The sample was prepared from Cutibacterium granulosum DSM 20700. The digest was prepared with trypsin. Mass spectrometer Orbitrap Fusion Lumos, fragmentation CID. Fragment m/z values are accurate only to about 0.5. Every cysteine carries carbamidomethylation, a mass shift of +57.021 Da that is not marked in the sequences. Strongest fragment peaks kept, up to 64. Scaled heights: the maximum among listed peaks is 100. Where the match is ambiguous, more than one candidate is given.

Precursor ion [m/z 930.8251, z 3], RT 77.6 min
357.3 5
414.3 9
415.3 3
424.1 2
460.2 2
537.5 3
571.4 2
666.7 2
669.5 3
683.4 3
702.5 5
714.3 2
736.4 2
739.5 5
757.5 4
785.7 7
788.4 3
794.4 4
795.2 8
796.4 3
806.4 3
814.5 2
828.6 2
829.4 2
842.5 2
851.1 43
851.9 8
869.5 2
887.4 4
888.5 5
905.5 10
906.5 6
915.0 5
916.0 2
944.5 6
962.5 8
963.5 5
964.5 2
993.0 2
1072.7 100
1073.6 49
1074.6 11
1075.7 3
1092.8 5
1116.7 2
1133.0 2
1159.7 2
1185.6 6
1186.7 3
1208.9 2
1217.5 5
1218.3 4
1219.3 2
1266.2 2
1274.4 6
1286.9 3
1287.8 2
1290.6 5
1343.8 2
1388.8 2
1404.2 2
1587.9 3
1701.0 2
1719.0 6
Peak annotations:
357.3 → y3+
414.3 → y4+
828.6 → y8+
1072.7 → y10+
1185.6 → y11+
1286.9 → y12+
1701.0 → y16+
851.1 → y16++
915.0 → y18++
993.0 → y20++
1092.8 → y23++
460.2 → b5+
806.4 → b9+
905.5 → b10+
962.5 → b11+
1290.6 → b15+
702.5 → b16++
1719.0 → b19+
1274.4 → b27++
788.4 → b9-H2O+
887.4 → b10-H2O+
944.5 → b11-H2O+
1587.9 → b18-H2O+
794.4 → b18-H2O++
415.3 → y4+ iso1
906.5 → b10+ iso1
963.5 → b11+ iso1
1073.6 → y10+ iso1
1186.7 → y11+ iso1
1287.8 → y12+ iso1
Putative peptide: GTISTFGAAVGGAEAITTLPFDDAIGLPK, near certain
PTMs: none; Precursor mass error: +1.7 ppm; Matched intensity: 74%; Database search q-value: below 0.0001